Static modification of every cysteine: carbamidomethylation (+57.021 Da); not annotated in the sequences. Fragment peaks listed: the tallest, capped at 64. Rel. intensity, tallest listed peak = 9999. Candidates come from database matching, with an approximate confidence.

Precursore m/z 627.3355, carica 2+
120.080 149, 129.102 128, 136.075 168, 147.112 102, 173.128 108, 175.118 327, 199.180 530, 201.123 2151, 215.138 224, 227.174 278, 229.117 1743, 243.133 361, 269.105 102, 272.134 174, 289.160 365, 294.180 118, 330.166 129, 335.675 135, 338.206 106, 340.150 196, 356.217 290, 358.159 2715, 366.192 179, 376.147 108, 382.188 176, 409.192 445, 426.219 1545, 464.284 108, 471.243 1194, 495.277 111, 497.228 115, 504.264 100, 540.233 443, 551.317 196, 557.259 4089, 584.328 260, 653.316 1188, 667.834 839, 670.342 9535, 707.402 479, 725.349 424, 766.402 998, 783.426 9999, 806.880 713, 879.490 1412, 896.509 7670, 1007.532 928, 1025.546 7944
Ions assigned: y1 +R = 175.118, y2 +N = 289.160, y3 +H = 426.219, y4 +M = 557.259, y5 +L = 670.342, y5^2 = 335.675, y6 +L = 783.426, y7 +L = 896.509, y8 +E = 1025.546, b2 +DL = 229.117, b3 +E = 358.159, b4 +L = 471.243, b5 +L = 584.328, y2-NH3 = 272.134, y3-NH3 = 409.192, y4-NH3 = 540.233, y5-NH3 = 653.316, y6-NH3 = 766.402, y7-NH3 = 879.490, y8-H2O = 1007.532, b3-H2O = 340.150, a2 = 201.123, a3 = 330.166, internal LL-CO = 199.180, internal LE-CO = 215.138, internal LL = 227.174, internal LE = 243.133, internal MH = 269.105, internal LEL-H2O = 338.206, internal LEL = 356.217, internal LMH = 382.188
Possible peptides: {"DLELLLMHNR": 0.99}
Mods: none | Chemical formula: C54H92N16O16S | Intensity explained: 93% | Bonds covered: 8 of 9 | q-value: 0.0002 | From protein: 60S ribosomal protein L32 (PPAR00522_LOCUS6170, A0A7S0UUS7) | Neutral mass: 1252.656 Da | Residues the ladder does not order: D1-L2

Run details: Sample species: Polytomella sp. SAG 198.80. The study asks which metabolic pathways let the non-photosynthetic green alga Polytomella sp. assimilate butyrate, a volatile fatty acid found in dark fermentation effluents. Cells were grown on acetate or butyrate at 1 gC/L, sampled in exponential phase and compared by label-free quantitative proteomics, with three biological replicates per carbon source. Experimental condition: strain: SAG 198.80; material: cells; medium: HBP medium with butyrate (1 gC/L); time: exponential growth phase. Cleavage enzyme: trypsin. Instrument for these spectra: Q Exactive HF.